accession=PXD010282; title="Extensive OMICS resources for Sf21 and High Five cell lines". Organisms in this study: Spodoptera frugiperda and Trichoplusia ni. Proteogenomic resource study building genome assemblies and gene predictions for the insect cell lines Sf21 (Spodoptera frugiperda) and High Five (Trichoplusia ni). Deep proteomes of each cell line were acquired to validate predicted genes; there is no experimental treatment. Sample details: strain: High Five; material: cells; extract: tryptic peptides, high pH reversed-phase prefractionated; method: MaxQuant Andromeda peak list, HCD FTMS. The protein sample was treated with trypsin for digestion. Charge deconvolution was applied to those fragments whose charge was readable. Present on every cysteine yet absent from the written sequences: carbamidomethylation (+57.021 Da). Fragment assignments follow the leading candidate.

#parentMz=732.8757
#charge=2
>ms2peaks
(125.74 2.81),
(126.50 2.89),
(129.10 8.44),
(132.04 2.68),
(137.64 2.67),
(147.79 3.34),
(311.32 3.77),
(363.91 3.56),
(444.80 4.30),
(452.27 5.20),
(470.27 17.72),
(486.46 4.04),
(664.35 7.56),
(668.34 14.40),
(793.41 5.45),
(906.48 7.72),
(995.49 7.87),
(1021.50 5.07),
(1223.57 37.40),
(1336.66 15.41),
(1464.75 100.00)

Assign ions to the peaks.
y4+ (470.27), y6+ (664.35), y7+ (793.41), y8+ (906.48), y9+ (1021.50), y11+ (1223.57), y12+ (1336.66), b9+ (995.49), y4-H2O+ (452.27), parent+ (1464.75)

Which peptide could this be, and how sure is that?
KLDSDLEGHPTPR - 99%

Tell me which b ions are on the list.
b9.

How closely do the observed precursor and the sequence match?
With a calculated m/z of 732.8757, the error comes to 0.0 ppm.

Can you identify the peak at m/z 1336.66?
Peak m/z 1336.66 -> y12+: the last 12 residues (LDSDLEGHPTPR), charge 1+.

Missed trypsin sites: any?
Cleavage did not occur after K1; the total is 1.